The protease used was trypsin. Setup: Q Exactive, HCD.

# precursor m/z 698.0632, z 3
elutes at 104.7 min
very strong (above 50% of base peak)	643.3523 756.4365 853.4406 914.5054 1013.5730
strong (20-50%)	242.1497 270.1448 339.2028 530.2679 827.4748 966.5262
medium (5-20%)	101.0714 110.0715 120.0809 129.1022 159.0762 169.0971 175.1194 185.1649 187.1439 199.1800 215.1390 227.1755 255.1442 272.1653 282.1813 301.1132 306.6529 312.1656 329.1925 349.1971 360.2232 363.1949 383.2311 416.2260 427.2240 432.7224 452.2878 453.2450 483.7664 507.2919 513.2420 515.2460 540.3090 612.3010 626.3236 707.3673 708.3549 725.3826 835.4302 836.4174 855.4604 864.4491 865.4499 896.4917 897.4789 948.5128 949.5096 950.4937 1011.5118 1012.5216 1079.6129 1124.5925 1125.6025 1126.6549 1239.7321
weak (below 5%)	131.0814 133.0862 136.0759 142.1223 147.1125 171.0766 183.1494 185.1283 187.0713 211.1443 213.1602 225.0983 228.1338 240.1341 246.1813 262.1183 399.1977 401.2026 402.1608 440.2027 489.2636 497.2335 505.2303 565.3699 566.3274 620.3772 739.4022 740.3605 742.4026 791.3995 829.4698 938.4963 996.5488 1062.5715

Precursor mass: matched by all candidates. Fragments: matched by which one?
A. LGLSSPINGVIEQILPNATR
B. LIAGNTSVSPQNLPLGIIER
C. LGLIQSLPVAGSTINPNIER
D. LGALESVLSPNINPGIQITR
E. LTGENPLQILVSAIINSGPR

Answer: E, LTGENPLQILVSAIINSGPR. b and y ions matched to peaks: 1 for A, 3 for B, 2 for C, 2 for D and 21 for E.

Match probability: 99%
Peak assignments:
175.12  y1+
329.19  y3+
416.23  y4+
530.27  y5+
643.35  y6+
756.44  y7+
827.47  y8+
914.51  y9+
1013.57  y10+
507.29  y10++
1126.65  y11+
1239.73  y12+
620.38  y12++
215.14  b2+
401.20  b4+
515.25  b5+
612.30  b6+
725.38  b7+
853.44  b8+
966.53  b9+
1079.61  b10+
255.14  y2-NH3+
312.17  y3-NH3+
399.20  y4-NH3+
513.24  y5-NH3+
626.32  y6-NH3+
739.40  y7-NH3+
896.49  y9-H2O+
897.48  y9-NH3+
996.55  y10-NH3+
497.23  b5-H2O+
707.37  b7-H2O+
708.35  b7-NH3+
835.43  b8-H2O+
836.42  b8-NH3+
948.51  b9-H2O+
187.14  a2+
131.08  internal TG-CO
159.08  internal TG
183.15  internal PL-CO
185.13  internal AI
185.16  internal LV-CO
187.07  internal GE
199.18  internal IL-CO
211.14  internal PL
213.16  internal LV
227.18  internal IL
228.13  internal IN
242.15  internal LQ
301.11  internal GEN
339.20  internal PLQ
402.16  internal TGEN
452.29  internal PLQI
453.25  internal NPLQ
565.37  internal PLQIL
101.07  Imm-Q
949.51  b9-H2O+ iso1